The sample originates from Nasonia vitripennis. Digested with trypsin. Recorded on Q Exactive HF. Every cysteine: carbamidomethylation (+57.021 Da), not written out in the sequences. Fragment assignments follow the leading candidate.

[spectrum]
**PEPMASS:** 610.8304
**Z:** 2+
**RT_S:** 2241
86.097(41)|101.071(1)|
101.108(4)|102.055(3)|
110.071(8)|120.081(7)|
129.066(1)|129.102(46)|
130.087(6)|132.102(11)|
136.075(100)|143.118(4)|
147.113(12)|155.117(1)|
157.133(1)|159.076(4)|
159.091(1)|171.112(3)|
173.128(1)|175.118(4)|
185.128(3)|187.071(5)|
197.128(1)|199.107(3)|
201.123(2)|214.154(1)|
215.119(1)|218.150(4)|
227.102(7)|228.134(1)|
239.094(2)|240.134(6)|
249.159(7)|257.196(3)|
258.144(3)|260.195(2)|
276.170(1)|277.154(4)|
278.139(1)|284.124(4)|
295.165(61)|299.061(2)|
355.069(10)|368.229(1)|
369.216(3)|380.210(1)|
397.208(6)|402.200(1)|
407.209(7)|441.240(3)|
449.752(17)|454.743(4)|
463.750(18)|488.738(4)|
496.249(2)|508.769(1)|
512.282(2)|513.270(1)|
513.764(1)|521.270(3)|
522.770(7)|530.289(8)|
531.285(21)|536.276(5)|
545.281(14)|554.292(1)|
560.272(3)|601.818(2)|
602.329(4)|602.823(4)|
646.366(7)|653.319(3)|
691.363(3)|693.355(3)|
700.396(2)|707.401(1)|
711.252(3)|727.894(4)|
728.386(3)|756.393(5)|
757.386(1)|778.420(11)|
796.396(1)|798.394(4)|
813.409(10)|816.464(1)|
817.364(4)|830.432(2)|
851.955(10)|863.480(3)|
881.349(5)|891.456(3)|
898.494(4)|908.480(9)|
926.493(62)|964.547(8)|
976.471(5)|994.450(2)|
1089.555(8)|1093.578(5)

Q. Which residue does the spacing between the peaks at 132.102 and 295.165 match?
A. The spacing of 163.063 matches tyrosine (Y), whose residue mass is 163.063.

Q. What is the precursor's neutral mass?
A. Applying (m/z − 1.00728) × 2 yields 1219.646 Da.

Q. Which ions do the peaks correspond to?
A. 136.075: immonium Y; 926.493: b9; 295.165: y2; 86.097: immonium L/I; 463.750: b9^2+; 545.281: b10^2+; 132.102: y1; 813.409: b8; 908.480: b9-18; 1089.555: b10; 530.289: b5; 227.102: PE internal; 407.209: b8^2+; 240.134: KE-18 internal; 397.208: PEGL internal; 756.393: b7; 187.071: EG internal; 536.276: b10-18^2+; 454.743: b9-18^2+; 284.124: PEG internal; 898.494: a9; 159.076: EG-28 internal; 143.118: GL-28 internal; 101.108: a1; 277.154: y2-18; 691.363: y6; 369.216: b3-17; 258.144: KE internal; 199.107: PE-28 internal; 102.055: immonium E; 560.272: PEGLY internal; 171.112: GL internal; 257.196: b2; 601.818: precursor-18^2+; 512.282: b5-18; 402.200: KEGS internal; 368.229: b3-18; 513.270: b5-17

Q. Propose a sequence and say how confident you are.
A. KKEGSPEGLYL [99%]

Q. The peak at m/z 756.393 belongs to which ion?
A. That's b7 at m/z 756.393, in other words the first 7 residues (KKEGSPE), charge 1+.

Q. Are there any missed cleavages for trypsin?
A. The chain stayed uncut after K1 and K2, which makes 2.

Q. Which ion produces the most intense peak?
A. The peak at m/z 136.075 belongs to immonium Y, i.e. the immonium ion of tyrosine.

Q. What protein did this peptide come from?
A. AAA+ ATPase domain-containing protein (A0A7M7LJG5), residues 430 to 440.